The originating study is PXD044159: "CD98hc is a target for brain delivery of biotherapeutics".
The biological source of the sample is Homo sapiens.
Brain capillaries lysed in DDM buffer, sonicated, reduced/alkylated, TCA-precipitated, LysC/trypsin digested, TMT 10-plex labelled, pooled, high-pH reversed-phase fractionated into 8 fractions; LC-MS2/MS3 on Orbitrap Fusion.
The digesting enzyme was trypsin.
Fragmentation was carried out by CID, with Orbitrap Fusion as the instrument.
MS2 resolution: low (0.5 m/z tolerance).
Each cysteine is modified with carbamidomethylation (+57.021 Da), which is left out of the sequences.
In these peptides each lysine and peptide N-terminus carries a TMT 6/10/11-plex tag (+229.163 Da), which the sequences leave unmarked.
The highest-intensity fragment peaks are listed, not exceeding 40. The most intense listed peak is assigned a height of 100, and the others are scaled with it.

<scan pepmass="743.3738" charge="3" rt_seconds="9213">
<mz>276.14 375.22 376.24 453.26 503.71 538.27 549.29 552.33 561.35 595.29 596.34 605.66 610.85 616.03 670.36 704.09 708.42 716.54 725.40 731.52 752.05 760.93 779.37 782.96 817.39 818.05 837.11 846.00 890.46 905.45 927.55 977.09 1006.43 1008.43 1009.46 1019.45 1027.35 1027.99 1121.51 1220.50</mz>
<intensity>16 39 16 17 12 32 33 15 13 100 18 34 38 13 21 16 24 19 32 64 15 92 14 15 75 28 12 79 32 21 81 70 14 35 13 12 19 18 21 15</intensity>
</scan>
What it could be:
1. DFINDATDVNDALGYVTR [high, 99%]
Monoisotopic mass: 2227.0960 Da; Bond coverage: 11 of 17; From protein: Collagen alpha-1(VI) chain (COL6A1, P12109); Position in protein: 908-925; Taxon: Homo sapiens; Precursor neutral mass: 2227.100 Da; Termini: one end was not made by the enzyme; Order not fixed by the main ion series: D1-A6, N10-D11
Fragment ions: y2 at 276.14; y3 at 375.22; b6 2+ at 453.26; b7 2+ at 503.71; y4 at 538.27; b8 2+ at 561.35; y5 at 595.29; y5 iso1 at 596.34; b9 2+ at 610.85; y6 at 708.42; b11-H2O 2+ at 716.54; b11 2+ at 725.40; b12-H2O 2+ at 752.05; b12 2+ at 760.93; y7 at 779.37; b13 2+ at 817.39; b14-H2O 2+ at 837.11; b14 2+ at 846.00; b6 at 905.45; b15 2+ at 927.55; b16 2+ at 977.09; b7 at 1006.43; y9 at 1008.43; y9 iso1 at 1009.46; b17 2+ at 1027.35; b8 at 1121.51; b9 at 1220.50